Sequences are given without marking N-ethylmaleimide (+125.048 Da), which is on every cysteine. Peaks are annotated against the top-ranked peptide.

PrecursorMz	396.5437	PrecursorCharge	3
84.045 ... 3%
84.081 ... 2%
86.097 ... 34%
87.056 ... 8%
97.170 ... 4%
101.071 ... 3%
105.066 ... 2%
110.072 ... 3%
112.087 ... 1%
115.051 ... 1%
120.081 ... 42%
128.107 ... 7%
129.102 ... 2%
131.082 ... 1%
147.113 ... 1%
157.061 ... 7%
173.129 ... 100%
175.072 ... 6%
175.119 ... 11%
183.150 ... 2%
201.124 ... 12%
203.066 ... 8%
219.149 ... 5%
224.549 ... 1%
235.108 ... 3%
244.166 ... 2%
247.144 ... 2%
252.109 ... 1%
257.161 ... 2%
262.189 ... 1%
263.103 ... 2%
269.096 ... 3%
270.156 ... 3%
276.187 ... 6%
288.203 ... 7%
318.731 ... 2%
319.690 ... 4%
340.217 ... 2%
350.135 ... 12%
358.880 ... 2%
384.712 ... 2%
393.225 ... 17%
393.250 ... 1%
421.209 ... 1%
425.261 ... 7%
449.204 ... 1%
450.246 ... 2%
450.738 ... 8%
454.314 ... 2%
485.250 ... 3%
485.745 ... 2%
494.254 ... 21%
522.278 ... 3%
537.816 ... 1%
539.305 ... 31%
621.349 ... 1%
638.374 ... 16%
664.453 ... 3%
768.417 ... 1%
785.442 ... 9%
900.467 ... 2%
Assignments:
- y1 +R, 175.119
- y2 +L, 288.203
- y3 +H, 425.261
- y4 +N, 539.305
- y4^2, 270.156
- y5 +V, 638.374
- y5^2, 319.690
- y6 +F, 785.442
- y6^2, 393.225
- y7 +D, 900.467
- y7^2, 450.738
- y8^2 +S, 494.254
- b2 +SI, 201.124
- y4-NH3, 522.278
- y5-NH3, 621.349
- y6-NH3, 768.417
- y6-NH3^2, 384.712
- y8-H2O^2, 485.250
- y8-NH3^2, 485.745
- a2, 173.129
- int(SD-CO), 175.072
- int(SD), 203.066
- int(FV-CO), 219.149
- int(DF-CO), 235.108
- int(FV), 247.144
- int(NH), 252.109
- int(DF), 263.103
- int(SDF), 350.135
- int(SDFV), 449.204
- Imm-L/I, 86.097
- Imm-N, 87.056
- Imm-H, 110.072
- Imm-R-NH3, 112.087
- Imm-F, 120.081
Suggested sequence: SISDFVNHLR - high
Modifications: none; Formula: C52H82N16O16; Precursor mass error: -0.2 ppm; Matched intensity: 85%; From protein: Vacuolar protein sorting-associated protein 54 (scat, Q9VLC0); Location: 57-66; Neutral mass: 1186.609 Da; Residues whose order the peaks leave open: S1-I2

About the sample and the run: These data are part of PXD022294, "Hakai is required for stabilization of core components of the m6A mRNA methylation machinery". Sample source (organism): Drosophila melanogaster. Sample conditions: strain: S2R+; material: cells; genotype: control knockdown (lacZ dsRNA). Protein cleavage by trypsin. Spectra from Q Exactive Plus, fragmentation method HCD.